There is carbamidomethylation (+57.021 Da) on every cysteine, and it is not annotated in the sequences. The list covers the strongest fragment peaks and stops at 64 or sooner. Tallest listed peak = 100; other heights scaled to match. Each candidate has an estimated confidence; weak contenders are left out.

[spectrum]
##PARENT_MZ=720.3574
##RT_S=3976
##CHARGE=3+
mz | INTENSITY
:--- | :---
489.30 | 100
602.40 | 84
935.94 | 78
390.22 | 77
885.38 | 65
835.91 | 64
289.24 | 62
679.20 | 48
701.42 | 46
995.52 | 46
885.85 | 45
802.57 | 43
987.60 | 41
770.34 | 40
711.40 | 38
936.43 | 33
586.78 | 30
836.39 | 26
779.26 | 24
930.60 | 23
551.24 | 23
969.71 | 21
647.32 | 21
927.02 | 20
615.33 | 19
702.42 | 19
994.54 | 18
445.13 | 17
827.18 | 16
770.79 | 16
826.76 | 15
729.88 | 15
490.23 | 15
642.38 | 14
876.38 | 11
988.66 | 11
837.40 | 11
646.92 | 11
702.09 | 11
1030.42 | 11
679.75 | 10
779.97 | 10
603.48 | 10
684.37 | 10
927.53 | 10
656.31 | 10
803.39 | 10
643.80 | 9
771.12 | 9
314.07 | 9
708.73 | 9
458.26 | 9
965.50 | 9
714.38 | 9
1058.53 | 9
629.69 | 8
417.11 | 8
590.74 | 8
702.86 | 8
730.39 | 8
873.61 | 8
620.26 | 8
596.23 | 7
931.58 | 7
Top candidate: RADEAVEGSDAAGGATVLVTGGR [0.99]
Modified residues: none
Calculated mass: 2158.0614 Da
Matched intensity: 61%
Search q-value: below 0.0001
Organism: Prymnesium parvum
Observed mass: 2158.050 Da
Order not shown by the fragments: R1-V6, E7-S9, G21-R23
Assignments: {"y3": 289.24, "y4": 390.22, "y5": 489.30, "y6": 602.40, "y7": 701.42, "y8": 802.57, "y9": 873.61, "y10": 930.60, "y11": 987.60, "b6": 642.38, "b9++": 458.26, "b10": 1030.42, "b11++": 551.24, "b12++": 586.78, "b13++": 615.33, "b14++": 643.80, "b15++": 679.20, "b16++": 729.88, "b18++": 835.91, "b19++": 885.38, "b20++": 935.94, "b20-H2O++": 927.02, "y5 isotope": 490.23, "y6 isotope": 603.48, "y8 isotope": 803.39, "y10 isotope": 931.58, "y11 isotope": 988.66}

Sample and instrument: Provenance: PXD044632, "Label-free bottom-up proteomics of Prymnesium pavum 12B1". The sample comes from Prymnesium parvum. Sample conditions: strain: 12B1; material: lyophilized cell pellet; extract: tryptic peptides (urea/SDS lysate). For digestion, trypsin was used. Acquisition details: instrument Orbitrap Fusion, fragmentation CID. MS2 resolution: low (0.5 m/z tolerance).